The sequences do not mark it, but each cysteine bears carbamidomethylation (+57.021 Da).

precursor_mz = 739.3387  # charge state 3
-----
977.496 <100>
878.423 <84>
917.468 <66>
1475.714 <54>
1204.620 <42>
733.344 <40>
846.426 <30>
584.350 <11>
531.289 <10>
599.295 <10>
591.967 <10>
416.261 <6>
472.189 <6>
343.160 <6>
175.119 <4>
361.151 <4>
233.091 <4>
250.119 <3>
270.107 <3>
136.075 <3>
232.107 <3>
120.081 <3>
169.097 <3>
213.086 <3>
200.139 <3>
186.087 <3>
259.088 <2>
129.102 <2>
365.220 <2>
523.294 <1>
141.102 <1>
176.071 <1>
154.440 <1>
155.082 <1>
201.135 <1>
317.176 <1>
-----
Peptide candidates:
- (+27.99)-FGQEEETYNIVAAHGYFGR (40%)
- another sequence or form (60%)
Precursor neutral mass: 2214.994 Da
Assignments:
-----
977.496 <100> y9
878.423 <84> y8
917.468 <66> ?
1475.714 <54> ?
1204.620 <42> y11
733.344 <40> prec-H2O^3
846.426 <30> ?
584.350 <11> ?
531.289 <10> ?
599.295 <10> y5
591.967 <10> ?
416.261 <6> ?
472.189 <6> b4-H2O
343.160 <6> ?
175.119 <4> y1
361.151 <4> b3
233.091 <4> b2
250.119 <3> ?
270.107 <3> ?
136.075 <3> imm(Y)
232.107 <3> ?
120.081 <3> imm(F)
169.097 <3> ?
213.086 <3> ?
200.139 <3> ?
186.087 <3> GQ internal
259.088 <2> ?
129.102 <2> ?
365.220 <2> ?
523.294 <1> ?
141.102 <1> ?
176.071 <1> b1
154.440 <1> ?
155.082 <1> ?
201.135 <1> ?
317.176 <1> ?
-----

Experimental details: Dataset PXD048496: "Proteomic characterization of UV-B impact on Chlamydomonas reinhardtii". The biological material was derived from Chlamydomonas reinhardtii. Conditions of this sample: material: cells, membrane-enriched pellet; treatment: UV-B; time: 16 h; medium: High Salt Medium. Proteins were digested with trypsin. Run on Q Exactive HF.